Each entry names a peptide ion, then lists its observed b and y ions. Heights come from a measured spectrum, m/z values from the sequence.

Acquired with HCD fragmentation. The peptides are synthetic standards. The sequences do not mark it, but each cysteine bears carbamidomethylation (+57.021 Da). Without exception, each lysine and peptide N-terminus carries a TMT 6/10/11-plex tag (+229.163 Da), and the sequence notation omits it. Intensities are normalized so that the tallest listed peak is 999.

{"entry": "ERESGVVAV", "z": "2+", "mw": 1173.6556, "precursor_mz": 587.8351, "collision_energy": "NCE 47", "mz": [118.086,189.123,359.213,366.198,394.709,444.243,493.777,515.314,529.296,644.357,731.389,788.410,816.457,887.478,986.547], "ab": [440,440,200,170,999,490,190,120,30,30,90,529,20,340,50], "annotation": ["y1","y2","b1","b4^2","b5^2","b6^2","b7^2","b2","b8^2","b3","b4","b5","y8","b6","b7"]}

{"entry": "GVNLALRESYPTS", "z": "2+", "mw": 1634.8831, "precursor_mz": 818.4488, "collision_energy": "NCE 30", "mz": [207.098,287.192,304.150,386.260,467.214,477.308,500.303,541.830,585.346,613.387,666.877,684.424,715.404,765.927,797.508,839.389,952.473,1023.511,1136.595,1169.684,1250.638,1332.747,1349.706], "ab": [80,200,999,310,120,210,210,230,310,240,899,320,320,589,220,90,80,130,60,50,130,140,40], "annotation": ["y2","b1","y3","b2","y4","b7^2","b3","b8^2","b9^2","b4","b10^2","b5","b11^2","b12^2","b6","y7","y8","y9","y10","b9","y11","b10","y12"]}

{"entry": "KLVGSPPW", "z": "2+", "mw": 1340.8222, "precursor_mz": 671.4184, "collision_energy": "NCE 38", "mz": [205.097,302.150,399.203,428.805,472.321,520.847,569.373,587.428,700.512,799.581,856.602,943.634], "ab": [70,959,999,330,839,110,10,200,120,100,150,210], "annotation": ["y1","y2","y3","b4^2","b5^2","b6^2","b7^2","b1","b2","b3","b4","b5"]}

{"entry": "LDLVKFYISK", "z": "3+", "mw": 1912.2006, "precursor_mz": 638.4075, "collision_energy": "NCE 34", "mz": [343.254,376.276,458.281,463.308,514.349,571.365,576.392,587.884,622.394,669.415,670.434,671.929,725.957,728.471,739.455,769.473,785.984,886.524], "ab": [280,220,889,549,729,190,509,699,509,829,340,290,420,999,330,140,380,190], "annotation": ["b1","y1","b2","y2","b5^2","b3","y3","b6^2","y6^2","b7^2","b4","y7^2","b8^2","y8^2","y4","b9^2","y9^2","y5"]}